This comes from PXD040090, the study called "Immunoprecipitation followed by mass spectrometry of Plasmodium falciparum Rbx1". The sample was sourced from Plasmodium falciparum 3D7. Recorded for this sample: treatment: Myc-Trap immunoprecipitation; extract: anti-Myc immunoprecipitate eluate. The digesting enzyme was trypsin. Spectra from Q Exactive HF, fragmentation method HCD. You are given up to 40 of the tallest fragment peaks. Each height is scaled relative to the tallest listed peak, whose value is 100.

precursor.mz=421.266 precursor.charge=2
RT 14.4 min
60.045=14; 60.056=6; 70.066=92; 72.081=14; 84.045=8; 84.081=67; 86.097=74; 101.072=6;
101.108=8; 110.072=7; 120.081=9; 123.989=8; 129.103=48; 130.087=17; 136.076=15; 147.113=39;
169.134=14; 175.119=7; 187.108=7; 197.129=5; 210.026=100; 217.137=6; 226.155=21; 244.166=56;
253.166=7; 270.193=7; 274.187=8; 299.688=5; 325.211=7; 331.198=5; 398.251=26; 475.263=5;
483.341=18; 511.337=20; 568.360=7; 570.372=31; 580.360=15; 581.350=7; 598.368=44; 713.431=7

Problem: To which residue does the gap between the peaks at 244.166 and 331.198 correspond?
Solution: gap=87.032; residue=serine (S); residue mass=87.032

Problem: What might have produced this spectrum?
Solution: RLQLSPK
ID confidence: 98%
Other candidates: n/a

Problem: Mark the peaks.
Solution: imm. S (60.045), imm. P (70.066), imm. Q-NH3 (84.045), imm. K-NH3 (84.081), imm. L/I (86.097), imm. Q (101.072), imm. K (101.108), y1-H2O+ (129.103), y1-NH3+ (130.087), y1+ (147.113), y2-H2O+ (226.155), y2+ (244.166), b2-NH3+ (253.166), b2+ (270.193), b5++ (299.688), y3+ (331.198), b3+ (398.251), a4+ (483.341), b4+ (511.337), a5+ (570.372), b5-H2O+ (580.360), b5+ (598.368)

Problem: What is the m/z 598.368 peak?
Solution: That peak, m/z 598.368, is b5+: the first 5 residues (RLQLS), charge 1+.

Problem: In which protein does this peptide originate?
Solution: 60S ribosomal protein L35, putative (PF3D7_1124900, Q8IIB4), residues 91 to 97.

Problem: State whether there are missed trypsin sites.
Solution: The missed-cleavage count is 1, with no cut after R1.

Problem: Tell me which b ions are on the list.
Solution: b2, b3, b4 and b5.